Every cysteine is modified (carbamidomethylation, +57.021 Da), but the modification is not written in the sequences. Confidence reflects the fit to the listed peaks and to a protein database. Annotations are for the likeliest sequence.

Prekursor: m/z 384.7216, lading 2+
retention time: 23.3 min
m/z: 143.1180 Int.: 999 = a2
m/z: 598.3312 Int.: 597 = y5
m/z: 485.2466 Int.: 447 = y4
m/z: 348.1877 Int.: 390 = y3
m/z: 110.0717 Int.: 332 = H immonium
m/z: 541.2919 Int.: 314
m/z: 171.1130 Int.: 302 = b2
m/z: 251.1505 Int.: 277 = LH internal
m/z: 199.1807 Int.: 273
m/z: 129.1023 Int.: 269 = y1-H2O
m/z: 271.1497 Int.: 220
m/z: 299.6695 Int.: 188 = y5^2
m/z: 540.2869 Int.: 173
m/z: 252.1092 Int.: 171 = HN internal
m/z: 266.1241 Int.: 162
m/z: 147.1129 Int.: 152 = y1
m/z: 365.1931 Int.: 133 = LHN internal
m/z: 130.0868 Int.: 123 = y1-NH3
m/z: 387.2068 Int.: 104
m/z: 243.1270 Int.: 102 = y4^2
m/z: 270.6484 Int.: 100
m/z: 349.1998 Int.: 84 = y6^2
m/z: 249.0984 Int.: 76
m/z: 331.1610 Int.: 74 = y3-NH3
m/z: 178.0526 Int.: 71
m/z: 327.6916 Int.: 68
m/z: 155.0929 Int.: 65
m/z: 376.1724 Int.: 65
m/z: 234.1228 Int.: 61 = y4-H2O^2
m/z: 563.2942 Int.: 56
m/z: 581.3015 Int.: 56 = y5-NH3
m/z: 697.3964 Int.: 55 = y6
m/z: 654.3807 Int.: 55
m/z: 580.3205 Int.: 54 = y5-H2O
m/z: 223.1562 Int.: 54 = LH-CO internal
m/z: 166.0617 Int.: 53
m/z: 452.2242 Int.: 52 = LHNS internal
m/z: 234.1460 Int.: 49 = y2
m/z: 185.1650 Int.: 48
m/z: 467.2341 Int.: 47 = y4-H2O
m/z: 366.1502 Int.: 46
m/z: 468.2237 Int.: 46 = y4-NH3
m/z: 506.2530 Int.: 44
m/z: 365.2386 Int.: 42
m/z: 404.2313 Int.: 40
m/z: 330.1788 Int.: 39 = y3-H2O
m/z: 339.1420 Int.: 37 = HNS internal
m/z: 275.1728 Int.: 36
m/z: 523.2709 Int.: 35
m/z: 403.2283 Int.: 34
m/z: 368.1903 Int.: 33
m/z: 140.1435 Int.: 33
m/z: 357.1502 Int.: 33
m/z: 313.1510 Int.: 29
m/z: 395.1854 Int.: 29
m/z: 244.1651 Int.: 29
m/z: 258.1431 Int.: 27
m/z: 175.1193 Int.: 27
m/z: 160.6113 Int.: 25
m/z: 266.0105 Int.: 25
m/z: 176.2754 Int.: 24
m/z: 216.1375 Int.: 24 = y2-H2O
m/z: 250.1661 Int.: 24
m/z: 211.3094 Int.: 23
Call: AVLHNSK (confidence 99%)
Mods: none
Theoretical neutral mass: 767.4290 Da
Precursor mass error: -0.4 ppm
Intensity explained: 67%
Bonds covered: 6 of 6
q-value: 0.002
Measured neutral mass: 767.429 Da
Stretches of unproven order: none

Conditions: Proteins were cut into peptides with trypsin. Setup: Q Exactive, HCD.